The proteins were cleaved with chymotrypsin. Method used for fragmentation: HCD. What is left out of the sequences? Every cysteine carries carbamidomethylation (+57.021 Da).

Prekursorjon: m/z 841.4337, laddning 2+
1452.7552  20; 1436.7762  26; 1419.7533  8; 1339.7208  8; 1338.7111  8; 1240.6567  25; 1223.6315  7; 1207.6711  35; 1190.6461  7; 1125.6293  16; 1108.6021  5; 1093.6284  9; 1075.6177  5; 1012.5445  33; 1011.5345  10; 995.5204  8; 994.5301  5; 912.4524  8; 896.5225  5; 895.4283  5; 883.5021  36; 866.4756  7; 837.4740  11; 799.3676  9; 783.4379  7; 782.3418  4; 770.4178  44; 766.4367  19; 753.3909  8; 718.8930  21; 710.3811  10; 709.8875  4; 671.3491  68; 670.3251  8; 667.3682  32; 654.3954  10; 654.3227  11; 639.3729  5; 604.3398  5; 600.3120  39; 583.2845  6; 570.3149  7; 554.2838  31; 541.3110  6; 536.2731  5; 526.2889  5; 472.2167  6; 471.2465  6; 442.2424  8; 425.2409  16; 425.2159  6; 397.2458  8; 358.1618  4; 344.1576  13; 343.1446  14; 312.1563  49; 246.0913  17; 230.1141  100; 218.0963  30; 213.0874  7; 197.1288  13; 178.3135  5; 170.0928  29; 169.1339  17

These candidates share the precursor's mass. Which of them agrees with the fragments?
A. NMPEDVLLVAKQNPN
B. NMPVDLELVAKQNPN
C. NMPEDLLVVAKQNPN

Answer: B
Compare the matched b and y ions: 17 for A, 20 for B and 15 for C.

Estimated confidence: 99%
Peak identities:
int. PV-CO 169.1339
int. PV 197.1288
y2-NH3 213.0874
a2 218.0963
y2 230.1141
b2 246.0913
int. PVD 312.1563
b3 343.1446
y3 344.1576
int. DLE 358.1618
int. PVDL 425.2409
int. AKQN 442.2424
int. DLEL 471.2465
y4 472.2167
int. PVDLE 554.2838
y5-NH3 583.2845
y5 600.3120
y6-NH3 654.3227
int. PVDLEL 667.3682
b6 670.3251
y6 671.3491
y13-H2O^2+ 709.8875
y13-NH3^2+ 710.3811
y13^2+ 718.8930
y7-NH3 753.3909
y7 770.4178
b7-NH3 782.3418
b7 799.3676
y8-NH3 866.4756
y8 883.5021
b8-NH3 895.4283
b8 912.4524
y9-H2O 994.5301
y9-NH3 995.5204
y9 1012.5445
y10-NH3 1108.6021
y10 1125.6293
y11-NH3 1223.6315
y11 1240.6567
b12 1338.7111
y12 1339.7208
y13-NH3 1419.7533
y13 1436.7762
b13 1452.7552